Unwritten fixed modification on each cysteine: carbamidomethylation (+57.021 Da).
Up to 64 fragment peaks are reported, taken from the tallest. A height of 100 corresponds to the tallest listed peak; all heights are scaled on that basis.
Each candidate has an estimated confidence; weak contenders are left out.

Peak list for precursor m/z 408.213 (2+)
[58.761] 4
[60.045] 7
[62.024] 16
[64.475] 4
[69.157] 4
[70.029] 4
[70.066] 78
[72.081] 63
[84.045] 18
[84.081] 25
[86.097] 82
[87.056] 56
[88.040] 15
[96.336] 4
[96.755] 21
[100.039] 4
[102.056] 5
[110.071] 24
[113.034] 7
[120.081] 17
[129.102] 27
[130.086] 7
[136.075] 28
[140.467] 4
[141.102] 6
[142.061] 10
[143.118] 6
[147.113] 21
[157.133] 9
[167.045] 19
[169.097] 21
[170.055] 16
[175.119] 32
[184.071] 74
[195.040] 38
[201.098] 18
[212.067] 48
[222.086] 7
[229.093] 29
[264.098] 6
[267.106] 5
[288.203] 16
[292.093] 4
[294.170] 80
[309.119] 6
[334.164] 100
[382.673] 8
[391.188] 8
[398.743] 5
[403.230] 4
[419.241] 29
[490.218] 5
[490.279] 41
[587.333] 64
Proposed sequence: NNPAMLR
Estimated confidence: firm
Lower-ranked matches: none in contention
Matched intensity: 48%
Precursor neutral mass: 814.411 Da
Stretches of unproven order: none
Marked peaks: 175.12 y1; 288.20 y2; 419.24 y3; 490.28 y4; 587.33 y5; 294.17 y5²⁺; 229.09 b2; 212.07 b2-NH3; 309.12 b3-NH3; 87.06 a1; 201.10 a2; 141.10 internal PA-CO; 169.10 internal PA; 70.07 immonium P; 86.10 immonium L/I

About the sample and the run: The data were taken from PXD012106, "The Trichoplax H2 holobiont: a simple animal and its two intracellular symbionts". Species: Trichoplax sp. H2. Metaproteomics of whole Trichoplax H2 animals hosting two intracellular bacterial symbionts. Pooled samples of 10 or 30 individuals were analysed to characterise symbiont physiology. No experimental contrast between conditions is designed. The digestion used trypsin. Instrument: Q Exactive; fragmentation: HCD.